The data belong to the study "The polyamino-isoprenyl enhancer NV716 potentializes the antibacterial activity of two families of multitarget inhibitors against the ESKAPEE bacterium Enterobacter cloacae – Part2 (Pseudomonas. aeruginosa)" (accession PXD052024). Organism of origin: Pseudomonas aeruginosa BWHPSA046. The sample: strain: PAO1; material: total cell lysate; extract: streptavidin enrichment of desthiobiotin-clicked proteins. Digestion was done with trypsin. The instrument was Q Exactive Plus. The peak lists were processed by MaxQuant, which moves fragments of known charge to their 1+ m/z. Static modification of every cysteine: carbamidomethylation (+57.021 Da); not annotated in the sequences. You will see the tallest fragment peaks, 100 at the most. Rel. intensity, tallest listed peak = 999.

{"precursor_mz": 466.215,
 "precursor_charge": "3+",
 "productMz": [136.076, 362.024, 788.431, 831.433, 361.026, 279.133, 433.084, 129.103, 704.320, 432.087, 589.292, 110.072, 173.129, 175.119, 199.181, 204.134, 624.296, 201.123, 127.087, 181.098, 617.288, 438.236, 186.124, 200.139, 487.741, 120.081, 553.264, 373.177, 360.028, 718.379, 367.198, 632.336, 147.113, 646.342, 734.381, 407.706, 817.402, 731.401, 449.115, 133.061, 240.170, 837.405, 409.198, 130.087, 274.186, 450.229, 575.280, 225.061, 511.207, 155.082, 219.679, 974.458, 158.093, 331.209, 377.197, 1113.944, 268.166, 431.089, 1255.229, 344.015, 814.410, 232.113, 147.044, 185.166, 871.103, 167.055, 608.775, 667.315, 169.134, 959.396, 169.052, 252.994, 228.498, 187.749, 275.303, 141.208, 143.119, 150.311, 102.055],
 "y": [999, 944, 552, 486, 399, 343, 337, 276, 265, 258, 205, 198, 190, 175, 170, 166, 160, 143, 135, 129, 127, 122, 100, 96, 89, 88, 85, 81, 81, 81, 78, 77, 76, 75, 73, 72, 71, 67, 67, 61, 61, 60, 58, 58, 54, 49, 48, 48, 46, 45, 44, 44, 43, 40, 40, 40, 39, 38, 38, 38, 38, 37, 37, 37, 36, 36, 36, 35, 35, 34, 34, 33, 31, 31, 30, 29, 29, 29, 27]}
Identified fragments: y1 = 147.113, y2 = 204.134, y3 = 367.198, y4 = 438.236, y5 = 553.264, y6 = 624.296, y8 = 837.405, y9 = 974.458, y9^2 = 487.741, y11^2 = 617.288, b8 = 959.396, y1-H2O = 129.103, y1-NH3 = 130.087, y2-H2O = 186.124, y11-NH3^2 = 608.775, internal-CVHN = 511.207, Imm-H = 110.072, Imm-Y = 136.076
Top hit: YCVHNVADAYGK
ID confidence: 0.99
Monoisotopic mass: 1395.6241 Da
Source protein: Glutamine synthetase (glnA, Q9HU65)
Species: Pseudomonas aeruginosa
Precursor neutral mass: 1395.623 Da
Residues the ladder does not order: C2-V3, N5-V6